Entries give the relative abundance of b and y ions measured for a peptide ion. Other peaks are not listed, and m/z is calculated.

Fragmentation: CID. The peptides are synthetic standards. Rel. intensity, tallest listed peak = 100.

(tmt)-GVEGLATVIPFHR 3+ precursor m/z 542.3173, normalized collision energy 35
175.119 11 y1
230.127 29 y3^2
278.653 14 y4^2
287.192 2 b1
335.195 11 y5^2
384.729 6 y6^2
386.260 41 b2
435.253 13 y7^2
459.246 7 y3
470.772 42 y8^2
515.303 57 b3
527.314 24 y9^2
556.299 100 y4
572.324 8 b4
620.346 5 y11^2
669.383 48 y5
685.408 22 b5
725.916 20 b12^2
756.445 18 b6
768.452 17 y6
857.493 8 b7
869.499 8 y7
940.536 2 y8
956.561 14 b8
1069.646 8 b9

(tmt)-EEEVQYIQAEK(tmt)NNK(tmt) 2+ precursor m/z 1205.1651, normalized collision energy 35
359.213 9 b1
376.276 6 y1
488.255 19 b2
490.319 6 y2
604.362 15 y3
617.298 54 b3
645.383 4 y7^2
701.925 7 y8^2
716.366 47 b4
783.456 8 y9^2
844.425 97 b5
847.486 10 y10^2
897.020 26 y11^2
903.488 11 b11^2
960.509 26 b12^2
961.620 89 y4
1007.488 100 b6
1017.531 22 b13^2
1026.062 42 y13^2
1090.662 48 y5
1120.572 78 b7
1161.699 80 y6
1248.631 47 b8
1289.758 61 y7
1319.668 28 b9
1402.842 59 y8
1448.711 33 b10
1565.905 47 y9
1693.964 28 y10
1793.032 12 y11
1805.969 15 b11
1920.011 6 b12
1922.075 12 y12

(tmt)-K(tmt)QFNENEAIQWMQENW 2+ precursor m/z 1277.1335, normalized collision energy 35
576.241 2 y4
587.428 7 b1
707.282 4 y5
710.385 19 b8^2
715.487 6 b2
766.927 14 b9^2
830.957 72 b10^2
862.555 6 b3
893.361 8 y6
923.996 44 b11^2
976.598 9 b4
989.516 18 b12^2
1021.420 6 y7
1053.546 41 b13^2
1105.641 16 b5
1118.067 49 b14^2
1134.504 2 y8
1175.089 100 b15^2
1205.541 1 y9
1219.684 12 b6
1348.726 23 b7
1419.763 30 b8
1448.626 1 y11
1532.847 67 b9
1660.906 45 b10
1846.985 15 b11
1978.026 13 b12

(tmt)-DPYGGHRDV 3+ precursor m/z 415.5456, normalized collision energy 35
233.113 5 y2
263.640 10 y4^2
292.151 8 y5^2
320.662 18 y6^2
345.197 72 b1
389.214 12 y3
402.193 6 y7^2
428.711 3 b6^2
442.250 32 b2
450.720 100 y8^2
506.762 4 b7^2
526.273 7 y4
564.275 4 b8^2
583.295 8 y5
605.313 10 b3
640.316 39 y6
662.335 4 b4
719.356 3 b5
803.379 2 y7

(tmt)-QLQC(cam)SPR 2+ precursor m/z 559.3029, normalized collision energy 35
175.119 10 y1
272.172 22 y2
324.150 6 y5^2
358.229 55 b1
359.204 23 y3
471.313 41 b2
519.234 26 y4
599.371 57 b3
647.293 33 y5
759.402 46 b4
760.377 99 y6
846.434 100 b5
943.487 13 b6

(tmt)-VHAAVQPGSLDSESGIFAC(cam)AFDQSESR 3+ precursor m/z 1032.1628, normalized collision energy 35
329.239 3 b1
354.224 2 b5^2
418.253 5 b6^2
434.693 1 y7^2
466.298 3 b2
470.212 4 y8^2
478.226 8 y4
537.335 5 b3
595.348 3 b10^2
606.284 13 y5
608.372 7 b4
652.862 13 b11^2
659.280 4 y11^2
696.378 4 b12^2
707.440 20 b5
715.822 3 y12^2
721.311 29 y6
744.333 1 y13^2
760.899 23 b13^2
787.849 2 y14^2
804.415 20 b14^2
832.926 36 b15^2
835.499 50 b6
852.370 4 y15^2
868.380 28 y7
889.468 100 b16^2
895.886 7 y16^2
932.552 5 b7
939.417 28 y8
953.400 7 y17^2
963.002 69 b17^2
989.573 15 b8
998.521 91 b18^2
1009.942 6 y18^2
1053.458 1 y19^2
1076.605 5 b9
1078.536 20 b19^2
1081.968 4 y20^2
1099.447 38 y9
1114.054 37 b20^2
1130.495 54 y21^2
1170.484 39 y10
1187.589 45 b21^2
1189.689 7 b10
1194.524 6 y22^2
1244.058 5 y23^2
1245.102 25 b22^2
1279.577 4 y24^2
1304.716 13 b11
1309.131 30 b23^2
1315.095 2 y25^2
1317.553 67 y11
1352.647 9 b24^2
1383.625 2 y26^2
1391.748 3 b12
1417.169 22 b25^2
1430.637 8 y12
1460.685 5 b26^2
1487.658 11 y13
1520.791 6 b13
1574.690 9 y14
1607.823 4 b14
1703.733 1 y15
1777.928 4 b16
1790.765 4 y16
1905.792 5 y17
1996.034 1 b18

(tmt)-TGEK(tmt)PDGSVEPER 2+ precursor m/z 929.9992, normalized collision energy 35
331.218 2 b1
388.239 1 b2
401.214 17 y3
517.282 7 b3
530.257 1 y4
543.813 8 b6^2
629.325 1 y5
665.374 2 b9^2
671.862 12 y10^2
716.357 2 y6
729.896 8 b10^2
764.894 3 y12^2
773.379 100 y7
842.943 7 b12^2
874.540 14 b4
888.406 1 y8
985.458 13 y9
1086.620 79 b6
1143.641 1 b7
1230.673 1 b8
1329.741 2 b9
1342.716 6 y10
1458.784 16 b10
1528.781 3 y12
1684.879 6 b12

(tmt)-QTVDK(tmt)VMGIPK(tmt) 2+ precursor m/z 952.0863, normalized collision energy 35
358.229 7 b1
376.276 13 y1
473.328 100 y2
586.413 9 y3
715.926 2 b9^2
764.452 1 b10^2
873.543 5 y6
1317.760 16 b8
1430.844 2 b9
1545.944 5 y10

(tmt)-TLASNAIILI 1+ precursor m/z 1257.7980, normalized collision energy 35
444.302 9 b2
515.339 17 b3
602.371 14 b4
716.414 29 b5
787.451 49 b6
900.535 100 b7
927.587 6 y9
1013.619 80 b8
1126.703 40 b9

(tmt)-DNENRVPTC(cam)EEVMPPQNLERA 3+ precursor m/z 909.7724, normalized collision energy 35
301.666 1 y5^2
345.197 13 b1
414.222 2 y7^2
429.717 9 b5^2
459.240 5 b2
462.749 13 y8^2
479.251 4 b6^2
488.283 4 y4
528.269 2 y9^2
577.803 1 y10^2
578.301 3 b8^2
588.283 15 b3
602.326 4 y5
642.324 2 y11^2
658.317 7 b9^2
702.326 6 b4
706.846 2 y12^2
722.838 18 b10^2
730.384 6 y6
787.359 100 b11^2
827.437 20 y7
836.894 48 b12^2
837.385 84 y14^2
858.427 11 b5
885.911 2 y15^2
902.414 2 b13^2
924.490 64 y8
935.445 1 y16^2
950.940 2 b14^2
957.495 8 b6
999.467 2 b15^2
1013.496 4 y17^2
1054.548 3 b7
1055.530 23 y9
1063.496 5 b16^2
1070.517 35 y18^2
1120.517 6 b17^2
1135.039 4 y19^2
1154.599 14 y10
1155.596 13 b8
1177.059 2 b18^2
1192.060 27 y20^2
1241.581 13 b19^2
1283.641 9 y11
1412.684 2 y12
1444.669 1 b10
1572.714 2 y13
1573.711 3 b11
1672.780 2 b12
1673.762 3 y14
1770.815 2 y15
1803.820 4 b13